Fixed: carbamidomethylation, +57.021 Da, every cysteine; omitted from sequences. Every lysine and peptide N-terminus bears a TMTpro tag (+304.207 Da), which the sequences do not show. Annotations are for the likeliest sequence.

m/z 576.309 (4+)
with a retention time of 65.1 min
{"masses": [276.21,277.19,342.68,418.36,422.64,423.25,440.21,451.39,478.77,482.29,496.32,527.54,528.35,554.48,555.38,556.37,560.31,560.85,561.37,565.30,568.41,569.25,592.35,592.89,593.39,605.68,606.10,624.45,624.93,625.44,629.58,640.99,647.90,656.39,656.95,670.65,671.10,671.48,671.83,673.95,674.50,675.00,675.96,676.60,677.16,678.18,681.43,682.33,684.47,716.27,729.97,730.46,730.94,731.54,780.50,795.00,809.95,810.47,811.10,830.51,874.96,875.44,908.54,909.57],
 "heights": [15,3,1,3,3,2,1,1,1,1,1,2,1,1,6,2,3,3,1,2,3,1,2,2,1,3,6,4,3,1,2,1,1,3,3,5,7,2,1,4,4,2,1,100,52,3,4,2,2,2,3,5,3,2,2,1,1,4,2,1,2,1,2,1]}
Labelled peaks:
| m/z | ion |
|---|---|
| 276.21 | y2 +TR |
| 592.35 | y10++ |
| 729.97 | y12++ +FQ |
| 418.36 | b1 +I |
| 555.38 | b2 +H |
| 684.47 | b3 +E |
| 560.31 | b6++ +CFQ |
| 624.45 | b7++ +Q |
| 673.95 | b8++ +V |
| 676.60 | b14+++ |
| 556.37 | b2 M+1 |
Putative peptide: IHECFQQVLQARPDTR
Estimated probability: 99%
Close rivals: n/a
Calculated mass: 2301.1973 Da; Matched intensity: 46%; Bond coverage: 8 of 15; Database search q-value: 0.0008; Protein's organism: Macaca mulatta; Precursor neutral mass: 2301.207 Da; Stretches of unproven order: F5-Q6, L9-D14, T15-R16

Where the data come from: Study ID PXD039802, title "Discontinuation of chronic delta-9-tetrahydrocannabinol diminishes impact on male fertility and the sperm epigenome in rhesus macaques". Species sampled: Macaca mulatta. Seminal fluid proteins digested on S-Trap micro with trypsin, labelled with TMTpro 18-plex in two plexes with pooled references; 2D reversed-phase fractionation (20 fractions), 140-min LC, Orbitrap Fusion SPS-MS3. Conditions of this sample: run type: fraction series; material: seminal fluid; mixed conditions: pre-THC, moderate THC, heavy THC and post-discontinuation samples plus pooled reference. Digestion: trypsin. Instrument for these spectra: Orbitrap Fusion. Low-resolution MS/MS; allow 0.5 m/z on fragment masses.